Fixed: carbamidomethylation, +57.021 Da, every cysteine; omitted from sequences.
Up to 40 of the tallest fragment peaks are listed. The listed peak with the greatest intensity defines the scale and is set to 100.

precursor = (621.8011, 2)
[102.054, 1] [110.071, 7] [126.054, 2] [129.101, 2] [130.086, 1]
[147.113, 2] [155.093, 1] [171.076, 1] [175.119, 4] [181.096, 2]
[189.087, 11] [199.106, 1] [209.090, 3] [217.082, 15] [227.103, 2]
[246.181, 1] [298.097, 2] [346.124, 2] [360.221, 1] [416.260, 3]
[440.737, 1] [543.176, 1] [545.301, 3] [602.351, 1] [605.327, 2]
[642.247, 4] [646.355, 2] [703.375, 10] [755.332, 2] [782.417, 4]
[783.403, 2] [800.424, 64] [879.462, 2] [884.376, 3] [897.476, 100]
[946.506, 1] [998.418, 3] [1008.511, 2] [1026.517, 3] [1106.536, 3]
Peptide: SEEPPGTELQR
P(correct): 0.99
Mods: none | Chemical formula: C51H83N15O21 | Share of listed intensity explained: 83% | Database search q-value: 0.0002
Ions assigned: y8 897.476, y7 800.424, b2 217.082, a2 189.087, y6 703.375, y7-18 782.417, y1 175.119, y4 545.301, y3 416.260, y9 1026.517, internal EP-18 209.090, y8-18 879.462, y7-17 783.403, y9-18 1008.511, b3 346.124, y5 646.355, internal EP 227.103, imm. E 102.054, internal EP-28 199.106

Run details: Proteolysis was carried out with trypsin. The measurements were made on Orbitrap Fusion Lumos.